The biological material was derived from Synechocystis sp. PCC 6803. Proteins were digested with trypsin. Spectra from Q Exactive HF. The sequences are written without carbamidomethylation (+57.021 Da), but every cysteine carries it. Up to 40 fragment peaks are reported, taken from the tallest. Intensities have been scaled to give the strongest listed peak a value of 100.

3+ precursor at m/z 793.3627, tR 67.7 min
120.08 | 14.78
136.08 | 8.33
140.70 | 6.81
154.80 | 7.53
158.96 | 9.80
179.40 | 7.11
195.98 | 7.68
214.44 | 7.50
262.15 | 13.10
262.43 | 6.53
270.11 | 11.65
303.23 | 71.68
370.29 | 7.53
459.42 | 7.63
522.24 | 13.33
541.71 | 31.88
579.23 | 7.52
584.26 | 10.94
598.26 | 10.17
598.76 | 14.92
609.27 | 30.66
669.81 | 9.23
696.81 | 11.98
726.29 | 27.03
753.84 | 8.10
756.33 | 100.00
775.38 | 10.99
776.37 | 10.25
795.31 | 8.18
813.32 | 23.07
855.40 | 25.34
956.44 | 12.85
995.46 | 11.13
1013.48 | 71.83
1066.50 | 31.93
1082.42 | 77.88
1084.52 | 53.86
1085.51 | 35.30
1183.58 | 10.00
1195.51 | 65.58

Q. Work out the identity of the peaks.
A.
120.08,F immonium
136.08,Y immonium
262.15,y2+
270.11,internal PGD
522.24,y4+
541.71,b9++
579.23,b4+
598.26,b10++
598.76,b10++ 13C
609.27,y5+
726.29,b5+
756.33,y6+
795.31,b6-H2O+
813.32,b6+
855.40,y7+
956.44,y8+
995.46,y9-H2O+
1013.48,y9+
1066.50,y10-H2O+
1082.42,b9+
1084.52,y10+
1183.58,y11+
1195.51,b10+

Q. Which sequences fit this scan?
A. {"YDYHFSPGDIVAGTVFSMESR": "99%"}

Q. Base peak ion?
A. m/z 756.33 is labelled y6+, which refers to the last 6 residues (FSMESR), charge 1+.

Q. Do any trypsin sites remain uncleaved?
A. Missed sites: 0.

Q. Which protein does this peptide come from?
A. Small ribosomal subunit protein bS1A (rps1A, P73530), residues 24 to 44.

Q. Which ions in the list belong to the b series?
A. b4, b5, b6, b9 and b10.